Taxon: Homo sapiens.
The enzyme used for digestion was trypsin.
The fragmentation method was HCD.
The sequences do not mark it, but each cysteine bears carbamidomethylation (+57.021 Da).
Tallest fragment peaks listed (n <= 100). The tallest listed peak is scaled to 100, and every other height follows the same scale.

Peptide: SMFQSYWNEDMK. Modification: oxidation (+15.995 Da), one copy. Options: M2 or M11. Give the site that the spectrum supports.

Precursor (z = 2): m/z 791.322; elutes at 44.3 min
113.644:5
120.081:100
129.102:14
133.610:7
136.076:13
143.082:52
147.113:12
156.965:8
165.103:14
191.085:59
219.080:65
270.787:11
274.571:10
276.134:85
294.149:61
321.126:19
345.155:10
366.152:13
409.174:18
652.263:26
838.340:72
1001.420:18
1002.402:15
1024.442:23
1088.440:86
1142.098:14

The modification is placed on M11, which gives SMFQSYWNEDM[+15.9949]K. The ions b2 at 219.080, y6 at 838.340 and y8 at 1088.440 fit M11 and not M2.

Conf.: firm
Ions assigned: 147.113 = y1 +K | 294.149 = y2 +M[+15.9949] | 409.174 = y3 +D | 652.263 = y5 +NE | 838.340 = y6 +W | 1001.420 = y7 +Y | 1088.440 = y8 +S | 219.080 = b2 +SM | 366.152 = b3 +F | 129.102 = y1-H2O | 1024.442 = y8-CH4SO | 191.085 = a2 | 276.134 = internal-FQ | 120.081 = imm F | 136.076 = imm Y